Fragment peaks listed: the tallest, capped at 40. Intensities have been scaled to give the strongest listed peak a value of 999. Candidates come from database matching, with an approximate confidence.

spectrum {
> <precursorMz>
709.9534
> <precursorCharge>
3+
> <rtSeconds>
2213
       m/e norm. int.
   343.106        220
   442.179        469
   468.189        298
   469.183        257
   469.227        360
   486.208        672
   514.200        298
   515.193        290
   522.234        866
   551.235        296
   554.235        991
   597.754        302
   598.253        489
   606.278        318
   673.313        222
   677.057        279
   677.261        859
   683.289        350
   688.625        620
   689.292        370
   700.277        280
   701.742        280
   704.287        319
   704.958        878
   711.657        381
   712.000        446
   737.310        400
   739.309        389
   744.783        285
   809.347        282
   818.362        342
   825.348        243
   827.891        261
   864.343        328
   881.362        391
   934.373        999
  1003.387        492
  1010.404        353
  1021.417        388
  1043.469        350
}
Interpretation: DNFHYWASPEGSMHFM[+15.9949]R
P(correct): 98%
Modifications: oxidation on M16; Molecular formula: C95H126N26O27S2; Calculated mass: 2126.8727 Da; Error: -16.1 ppm; Intensity explained: 57%; Bonds covered: 9 of 16; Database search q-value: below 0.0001; Order taken from the database: D1-H4, W6-A7, G11-S12, F15-R17
Identified fragments: 934.373 = b_7, 554.235 = y_9(2+), 522.234 = y_9-CH4SO(2+), 677.261 = b_5, 486.208 = a_4, 688.625 = p-CH4SO(3+), 1003.387 = b_8-H2O, 737.310 = y_5, 881.362 = y_7, 1021.417 = b_8, 469.227 = y_3, 1010.404 = y_8, 1043.469 = y_9-CH4SO, 864.343 = y_7-NH3, 704.287 = p-NH3(3+), 606.278 = y_4, 597.754 = y_10(2+), 514.200 = b_4, 551.235 = b_9-NH3(2+)

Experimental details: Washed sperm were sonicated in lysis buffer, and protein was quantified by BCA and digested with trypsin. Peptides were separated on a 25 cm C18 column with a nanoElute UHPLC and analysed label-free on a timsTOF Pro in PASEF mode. The sample: organism: Macaca fascicularis; material: sperm. Protease: trypsin. The instrument used was timsTOF Pro.